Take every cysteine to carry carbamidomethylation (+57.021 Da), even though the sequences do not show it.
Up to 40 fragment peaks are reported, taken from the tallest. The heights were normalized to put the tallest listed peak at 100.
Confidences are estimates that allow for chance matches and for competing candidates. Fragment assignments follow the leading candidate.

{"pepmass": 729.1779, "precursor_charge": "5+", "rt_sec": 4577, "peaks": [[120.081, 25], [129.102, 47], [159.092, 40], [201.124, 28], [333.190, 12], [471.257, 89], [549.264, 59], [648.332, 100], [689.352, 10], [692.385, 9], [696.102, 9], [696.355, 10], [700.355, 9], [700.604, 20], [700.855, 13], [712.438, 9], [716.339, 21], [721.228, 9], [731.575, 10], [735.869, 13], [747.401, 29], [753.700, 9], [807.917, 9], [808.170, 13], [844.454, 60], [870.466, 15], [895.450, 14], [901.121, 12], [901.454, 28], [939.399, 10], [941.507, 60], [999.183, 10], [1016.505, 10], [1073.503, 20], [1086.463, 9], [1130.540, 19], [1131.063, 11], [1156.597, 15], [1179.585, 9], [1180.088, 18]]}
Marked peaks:
333.190  y3 +RSA
549.264  y5 +TD
648.332  y6 +V
747.401  y7 +V
844.454  y8 +P
941.507  y9 +P
471.257  y9²⁺
1156.597  y11 +SQ
692.385  y13²⁺ +VK
870.466  y17²⁺
939.399  b8
1086.463  b9 +F
1073.503  b19²⁺
753.700  b20³⁺ +I
1179.585  b21²⁺ +V
901.121  b24³⁺ +KSQ
201.124  a2
120.081  imm(F)
159.092  imm(W)
901.454  b24³⁺ iso1
1180.088  b21²⁺ iso1
Hits:
- DLWHGSENFKQKPTSFGGEIVKSQPPVVTDRSA (90%)
Modifications: none
Elemental formula: C162H249N45O51
Precursor mass error: +7.1 ppm
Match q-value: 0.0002
Observed mass: 3640.853 Da
Residues the ladder does not order: D1-N8, K10-F16, G17-E19, S23-Q24, T29-D30, R31-A33

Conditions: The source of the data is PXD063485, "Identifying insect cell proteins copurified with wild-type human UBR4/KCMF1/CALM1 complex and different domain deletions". The sample analysed here came from Trichoplusia ni. Recorded for this sample: strain: High Five cells; material: purified recombinant human UBR4/KCMF1/CALM1 complex with copurified insect proteins; extract: HisTrap affinity and size-exclusion purification. enzyme=Asp-N. How were the spectra acquired? On Orbitrap Exploris 480, using HCD.